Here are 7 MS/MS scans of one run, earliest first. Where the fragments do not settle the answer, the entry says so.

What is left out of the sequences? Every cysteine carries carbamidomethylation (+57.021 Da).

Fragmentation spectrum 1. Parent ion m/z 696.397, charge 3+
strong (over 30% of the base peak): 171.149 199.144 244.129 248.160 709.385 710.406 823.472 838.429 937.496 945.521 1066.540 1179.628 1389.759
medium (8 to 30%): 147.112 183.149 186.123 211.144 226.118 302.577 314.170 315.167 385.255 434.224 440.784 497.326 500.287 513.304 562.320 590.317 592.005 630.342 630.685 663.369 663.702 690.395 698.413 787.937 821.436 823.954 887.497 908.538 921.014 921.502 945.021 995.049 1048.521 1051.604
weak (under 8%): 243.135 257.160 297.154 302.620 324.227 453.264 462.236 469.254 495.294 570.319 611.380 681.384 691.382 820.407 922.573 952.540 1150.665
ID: VVDKAGKPIIEVEFKGETK
Est. probability: 0.99
Monoisotopic mass: 2086.1674 Da; Intensity explained: 78%; Protein's organism: Aspergillus brasiliensis
Identified fragments: a2 = 171.149, y9 = 1066.540, y17^2 13C = 945.521, b2 = 199.144, y12 = 1389.759, y7 = 838.429, y2 = 248.160, y8 = 937.496, internal-DK = 244.129, y15^2 = 823.472, y6 = 709.385, y10 = 1179.628, y17^2 = 945.021, internal-PI-28 = 183.149, y4 = 434.224, b5 = 513.304, internal-PI = 211.144, b7 = 698.413, y18^3 13C = 663.702, internal-GK = 186.123, y16^2 = 887.497, y14^2 = 787.937, y5 = 562.320, b3 = 314.170, internal-DKA = 315.167, y10^2 = 590.317, y9-18 = 1048.521, y18^3 = 663.369, y16^3 = 592.005, y1 = 147.112, b9 = 908.538, p-18^3 = 690.395, internal-KAGK = 385.255, b5-18 = 495.294, y6-18 = 691.382, y7-18 = 820.407, y8^2 = 469.254, internal-PII = 324.227, b11 = 1150.665, b6 = 570.319, b5^2 = 257.160, b7-17 = 681.384, internal-IE = 243.135, internal-EFKG = 462.236

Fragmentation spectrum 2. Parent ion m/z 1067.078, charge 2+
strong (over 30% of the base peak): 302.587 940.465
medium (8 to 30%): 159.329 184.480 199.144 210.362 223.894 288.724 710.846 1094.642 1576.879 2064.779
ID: VVVATSSSLLHVPHTLESEK
Est. probability: 0.60
Identified fragments: y8 = 940.465, b2 = 199.144, b11 = 1094.642

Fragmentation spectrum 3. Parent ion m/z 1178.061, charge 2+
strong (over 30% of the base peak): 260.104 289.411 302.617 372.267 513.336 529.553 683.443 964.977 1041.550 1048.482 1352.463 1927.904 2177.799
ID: VCPAPCEGACVLGINEDPVGIK
Est. probability: 0.60
Identified fragments: y18 = 1927.904, y5 = 513.336, b2 = 260.104, y10 = 1041.550

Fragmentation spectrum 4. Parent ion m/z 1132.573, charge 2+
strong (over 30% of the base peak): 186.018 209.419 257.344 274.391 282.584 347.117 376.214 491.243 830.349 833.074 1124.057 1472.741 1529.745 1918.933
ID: KIWCFGPDTTGANLLVDQTK
Est. probability: 0.60
Identified fragments: y4 = 491.243, p-17^2 = 1124.057, y14 = 1472.741, y3 = 376.214

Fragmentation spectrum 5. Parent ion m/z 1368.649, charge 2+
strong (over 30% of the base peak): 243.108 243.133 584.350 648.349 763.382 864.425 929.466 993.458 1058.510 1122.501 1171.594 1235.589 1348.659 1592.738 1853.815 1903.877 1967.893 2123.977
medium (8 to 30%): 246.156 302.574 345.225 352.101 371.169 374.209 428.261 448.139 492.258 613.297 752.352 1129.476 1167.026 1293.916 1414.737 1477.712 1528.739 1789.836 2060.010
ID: IENQQGVNNFDEILEETDGVM[+15.9949]VAR
Est. probability: 0.99
Monoisotopic mass: 2735.2708 Da; Intensity explained: 78%; Protein's organism: Aspergillus brasiliensis
Identified fragments: y11 = 1235.589, y10 = 1122.501, y6 = 648.349, y9 = 993.458, y11-64 = 1171.594, y6-64 = 584.350, y17 = 1967.893, y8 = 864.425, internal-NQ = 243.108, y14 = 1592.738, b2 = 243.133, y10-64 = 1058.510, y12 = 1348.659, y19 = 2123.977, y9-64 = 929.466, y7 = 763.382, b7-17 = 752.352, y2 = 246.156, y13 = 1477.712, y3 = 345.225, y14-64 = 1528.739, b5 = 613.297, y4 = 492.258, y4-64 = 428.261

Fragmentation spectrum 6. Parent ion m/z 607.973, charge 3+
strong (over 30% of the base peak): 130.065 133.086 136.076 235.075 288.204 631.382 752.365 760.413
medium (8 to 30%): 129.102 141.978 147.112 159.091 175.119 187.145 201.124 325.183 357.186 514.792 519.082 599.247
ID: SM[+15.9949]IWNSDLVETLELR
Est. probability: 0.90
Monoisotopic mass: 1820.8979 Da; Intensity explained: 43%; Protein's organism: Aspergillus brasiliensis
Identified fragments: y6 = 760.413, y5 = 631.382, b2 = 235.075, y2 = 288.204, y1 = 175.119, W immonium = 159.091

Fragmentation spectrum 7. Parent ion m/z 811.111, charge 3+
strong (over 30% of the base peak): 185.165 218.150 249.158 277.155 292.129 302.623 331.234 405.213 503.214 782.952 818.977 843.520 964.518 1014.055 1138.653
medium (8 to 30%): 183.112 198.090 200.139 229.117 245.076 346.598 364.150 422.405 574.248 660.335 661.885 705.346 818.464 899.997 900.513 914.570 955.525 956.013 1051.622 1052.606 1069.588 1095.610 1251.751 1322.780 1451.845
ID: LYQVEYALEAISHAGTALGILAK
Est. probability: 0.99
Monoisotopic mass: 2430.3159 Da; Intensity explained: 71%; Protein's organism: Aspergillus brasiliensis
Identified fragments: a2 = 249.158, y12 = 1138.653, b3 = 405.213, y20^2 = 1014.055, y19^2 = 964.518, b2 = 277.155, y9 = 843.520, internal-YQ = 292.129, y2 = 218.150, y16^2 = 782.952, y3 = 331.234, y10 = 914.570, y15 = 1451.845, y2-18 = 200.139, y14^2 = 661.885, y11 = 1051.622, y14 = 1322.780, y17^2 = 818.464, y21-17^2 = 1069.588, y18^2 = 899.997, y13 = 1251.751, internal-VE = 229.117, internal-EYA = 364.150, y19-17^2 = 956.013, y19-18^2 = 955.525

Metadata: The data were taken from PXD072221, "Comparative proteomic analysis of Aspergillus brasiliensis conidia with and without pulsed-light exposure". Species: Aspergillus brasiliensis CBS 101740. Proteins briefly migrated in SDS-PAGE, excised as a single band, cysteines alkylated, trypsin digested; label-free LC-MS/MS on a Q Exactive HF. The sample: strain: CBS 101740; material: conidia; treatment: untreated control; dose: 0 J/cm2. Digested with trypsin. Spectra were acquired on Q Exactive HF.